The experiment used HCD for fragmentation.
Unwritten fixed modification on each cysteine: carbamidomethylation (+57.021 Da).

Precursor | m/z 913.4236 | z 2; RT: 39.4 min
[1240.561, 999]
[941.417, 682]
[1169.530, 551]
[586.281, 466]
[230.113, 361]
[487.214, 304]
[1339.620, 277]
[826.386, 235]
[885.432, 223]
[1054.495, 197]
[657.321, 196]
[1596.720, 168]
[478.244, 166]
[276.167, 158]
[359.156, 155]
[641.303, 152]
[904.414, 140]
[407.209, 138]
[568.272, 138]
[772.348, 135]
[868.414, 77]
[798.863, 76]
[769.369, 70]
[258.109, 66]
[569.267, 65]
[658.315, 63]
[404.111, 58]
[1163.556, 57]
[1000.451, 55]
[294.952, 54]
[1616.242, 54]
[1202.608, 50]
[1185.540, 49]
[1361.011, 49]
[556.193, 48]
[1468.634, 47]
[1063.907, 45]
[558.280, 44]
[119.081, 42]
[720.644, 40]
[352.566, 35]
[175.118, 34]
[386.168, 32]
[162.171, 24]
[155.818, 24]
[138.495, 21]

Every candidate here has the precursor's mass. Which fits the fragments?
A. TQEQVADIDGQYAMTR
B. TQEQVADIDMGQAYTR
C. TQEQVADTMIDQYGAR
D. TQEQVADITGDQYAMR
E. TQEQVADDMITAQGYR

A, which is TQEQVADIDGQYAMTR. Looking at matched b and y ions, we get 23 for A, 18 for B, 13 for C, 15 for D and 13 for E.

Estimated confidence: confident, 99%
Ion assignments: y1 (175.118); b2 (230.113); internal-QE (258.109); y2 (276.167); b3 (359.156); internal-QEQ (386.168); y3 (407.209); y4 (478.244); b4 (487.214); b5-18 (568.272); b5 (586.281); y5 (641.303); b6 (657.321); y6 (769.369); b7 (772.348); y14^2 (798.863); y7 (826.386); b8-17 (868.414); b8 (885.432); p-18^2 (904.414); y8 (941.417); b9 (1000.451); y9 (1054.495); y10 (1169.530); b11 (1185.540); y11 (1240.561); y12 (1339.620); y14 (1596.720)